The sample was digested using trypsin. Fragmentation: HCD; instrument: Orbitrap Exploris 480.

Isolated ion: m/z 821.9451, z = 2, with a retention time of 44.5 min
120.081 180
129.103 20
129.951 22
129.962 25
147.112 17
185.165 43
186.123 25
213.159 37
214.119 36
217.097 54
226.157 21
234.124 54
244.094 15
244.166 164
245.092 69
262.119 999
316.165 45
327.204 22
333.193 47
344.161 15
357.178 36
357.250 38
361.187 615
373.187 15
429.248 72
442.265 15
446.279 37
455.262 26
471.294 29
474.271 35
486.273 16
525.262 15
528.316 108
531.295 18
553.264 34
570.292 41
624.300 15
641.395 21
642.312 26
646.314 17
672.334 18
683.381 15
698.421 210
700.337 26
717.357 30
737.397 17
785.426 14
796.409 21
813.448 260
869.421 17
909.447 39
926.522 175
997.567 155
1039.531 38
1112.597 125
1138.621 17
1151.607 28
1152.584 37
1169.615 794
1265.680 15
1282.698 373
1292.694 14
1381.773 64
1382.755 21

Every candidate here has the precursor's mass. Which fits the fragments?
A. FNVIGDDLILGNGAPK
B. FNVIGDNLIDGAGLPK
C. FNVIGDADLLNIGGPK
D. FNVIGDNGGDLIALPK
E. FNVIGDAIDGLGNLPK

Option E. Matches among the b and y ions: 13 for A, 14 for B, 16 for C, 14 for D and 20 for E.

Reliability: 0.99
Peak labels: 262.119 (b2); 1169.615 (y12); 361.187 (b3); 1282.698 (y13); 813.448 (y8); 698.421 (y7); 120.081 (imm F); 926.522 (y9); 244.166 (y2); 997.567 (y10); 1112.597 (y11); 528.316 (y5); 245.092 (b2-NH3); 1381.773 (y14); 234.124 (a2); 333.193 (a3); 185.165 (int. VI-CO); 357.250 (y3); 446.279 (a4); 1152.584 (y12-NH3); 213.159 (int. VI); 214.119 (int. NV); 357.178 (int. IGDA); 474.271 (b4); 717.357 (b7); 471.294 (y4); 1151.607 (y12-H2O); 455.262 (y9-NH3++); 700.337 (b7-NH3); 186.123 (int. NV-CO); 327.204 (int. NVI); 796.409 (y8-NH3); 641.395 (y6); 226.157 (y2-H2O); 129.103 (y1-H2O); 531.295 (b5); 646.314 (b6); 147.112 (y1); 1265.680 (y13-NH3); 344.161 (b3-NH3); 244.094 (int. GDA)